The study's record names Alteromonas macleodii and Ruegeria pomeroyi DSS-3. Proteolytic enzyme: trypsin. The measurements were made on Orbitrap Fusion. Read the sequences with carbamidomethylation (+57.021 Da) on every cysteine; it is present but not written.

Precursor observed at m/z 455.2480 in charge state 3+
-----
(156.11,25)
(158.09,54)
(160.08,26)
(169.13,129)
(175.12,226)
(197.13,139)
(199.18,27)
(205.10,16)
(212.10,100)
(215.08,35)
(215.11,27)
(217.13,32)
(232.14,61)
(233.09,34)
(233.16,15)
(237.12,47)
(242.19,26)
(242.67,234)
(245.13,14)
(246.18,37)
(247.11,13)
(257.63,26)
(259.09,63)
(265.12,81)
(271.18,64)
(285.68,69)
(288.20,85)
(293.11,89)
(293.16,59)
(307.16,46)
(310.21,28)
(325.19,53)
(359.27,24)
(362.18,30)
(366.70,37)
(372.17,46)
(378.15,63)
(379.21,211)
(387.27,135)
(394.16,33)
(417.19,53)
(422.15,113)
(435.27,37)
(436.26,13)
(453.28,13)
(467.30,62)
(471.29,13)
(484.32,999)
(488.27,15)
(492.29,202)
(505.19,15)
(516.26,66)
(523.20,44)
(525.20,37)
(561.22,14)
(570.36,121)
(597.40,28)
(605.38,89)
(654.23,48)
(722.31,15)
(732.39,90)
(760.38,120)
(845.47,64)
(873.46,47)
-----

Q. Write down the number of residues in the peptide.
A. The peptide has 11 residues.

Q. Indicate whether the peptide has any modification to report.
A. No reportable modification.

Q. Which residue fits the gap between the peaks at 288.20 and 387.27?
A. For a gap of 99.07, the match is valine (V), with residue mass 99.07.

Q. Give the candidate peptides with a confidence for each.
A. MTYEELIPVIR, 99%

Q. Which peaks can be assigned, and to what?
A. y(1) (175.12), y(2) (288.20), y(3) (387.27), y(4) (484.32), y(4)(2+) (242.67), y(5) (597.40), b(2) (233.09), b(4) (525.20), y(1)-17 (158.09), y(2)-17 (271.18), y(4)-17 (467.30), b(2)-18 (215.08), b(3)-18 (378.15), a(2) (205.10), int PV-28 (169.13), int PV (197.13), int TY-28 (237.12), int TY-18 (247.11), int EE (259.09), int TY (265.12), int YE (293.11), int IPV (310.21), int EEL (372.17), int TYE (394.16), int YEE (422.15), int TYEE (523.20)

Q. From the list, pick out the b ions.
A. b2 and b4.

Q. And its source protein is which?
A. 3'(2'),5'-bisphosphate nucleotidase CysQ (cysQ, Q5LWI1, Ruegeria pomeroyi), residues 1 to 11.

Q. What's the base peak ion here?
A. At m/z 484.32: y(4), corresponding to the last 4 residues (PVIR), charge 1+.